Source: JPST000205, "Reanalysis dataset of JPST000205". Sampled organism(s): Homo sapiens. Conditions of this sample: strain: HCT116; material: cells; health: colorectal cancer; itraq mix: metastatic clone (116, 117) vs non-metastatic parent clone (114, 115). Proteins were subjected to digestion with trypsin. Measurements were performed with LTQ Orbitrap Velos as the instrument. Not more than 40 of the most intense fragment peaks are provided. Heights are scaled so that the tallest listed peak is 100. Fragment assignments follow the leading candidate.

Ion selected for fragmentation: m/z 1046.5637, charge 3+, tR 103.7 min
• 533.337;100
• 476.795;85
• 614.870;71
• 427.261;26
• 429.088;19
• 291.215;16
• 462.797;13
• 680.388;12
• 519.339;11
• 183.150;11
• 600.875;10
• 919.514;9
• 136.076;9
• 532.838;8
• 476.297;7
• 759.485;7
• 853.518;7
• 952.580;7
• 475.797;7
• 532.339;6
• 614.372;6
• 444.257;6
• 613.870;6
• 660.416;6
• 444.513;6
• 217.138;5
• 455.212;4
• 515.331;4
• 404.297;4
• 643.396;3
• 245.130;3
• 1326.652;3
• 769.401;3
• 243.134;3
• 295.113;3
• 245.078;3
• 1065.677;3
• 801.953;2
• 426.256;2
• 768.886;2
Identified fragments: 136.076 [imm Y]; 217.138 [int MI-CO]; 243.134 [int LE]; 245.078 [int DE]; 245.130 [int MI]; 291.215 [y1]; 295.113 [int YM]; 404.297 [y2]; 427.261 [b5^2+]; 455.212 [int EPID]; 476.795 [b6^2+]; 515.331 [y3-NH3]; 533.337 [b7^2+]; 614.870 [b8^2+]; 643.396 [y4-NH3]; 660.416 [y4]; 680.388 [b9^2+]; 759.485 [y5]; 853.518 [b5]; 919.514 [y6]; 952.580 [b6]; 1065.677 [b7]; 1326.652 [y9]
Proposed sequence: (itraq4)-K(itraq4)HGLEVIYMIEPIDEYC(cam)VQQLK(itraq4)
Estimated probability: 99%
Not ruled out: nothing close
Modifications: an iTRAQ 4-plex tag on the N-terminus, an iTRAQ 4-plex tag on K1, carbamidomethylation on C17 and an iTRAQ 4-plex tag on K22
Chemical formula: C134[13C]9H229N32[15N]3O39S2
Mass error: +0.8 ppm
Share of listed intensity explained: 75%
Bond coverage: 11 of 21
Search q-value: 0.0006
Protein: Heat shock protein HSP 90-alpha (HSP90AA1, P07900)
Position in protein: 513-534